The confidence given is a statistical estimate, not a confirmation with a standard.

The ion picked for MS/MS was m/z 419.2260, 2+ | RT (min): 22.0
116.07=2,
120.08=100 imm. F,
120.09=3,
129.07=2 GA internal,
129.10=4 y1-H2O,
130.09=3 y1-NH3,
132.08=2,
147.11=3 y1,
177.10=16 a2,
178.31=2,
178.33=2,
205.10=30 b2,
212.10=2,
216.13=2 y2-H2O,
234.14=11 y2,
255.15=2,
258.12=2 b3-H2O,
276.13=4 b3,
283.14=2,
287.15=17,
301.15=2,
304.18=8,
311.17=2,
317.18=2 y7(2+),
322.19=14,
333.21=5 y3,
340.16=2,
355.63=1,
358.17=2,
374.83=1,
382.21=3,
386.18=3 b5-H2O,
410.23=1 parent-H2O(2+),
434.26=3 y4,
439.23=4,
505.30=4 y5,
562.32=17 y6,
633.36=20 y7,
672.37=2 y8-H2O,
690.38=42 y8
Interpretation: FGAGATVSK
Match confidence: 0.99
Modified residues: none | Theoretical neutral mass: 836.4392 Da | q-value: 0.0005 | Observed mass: 836.437 Da | Stretches of unproven order: none

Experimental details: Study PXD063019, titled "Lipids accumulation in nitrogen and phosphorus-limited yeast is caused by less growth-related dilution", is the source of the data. The study's record names Yarrowia lipolytica and Rhodotorula toruloides. The sample: strain: IFO0880; material: cells; method: label-free data-dependent acquisition, Orbitrap Fusion Lumos. The protease here was trypsin. Fragmentation technique: HCD.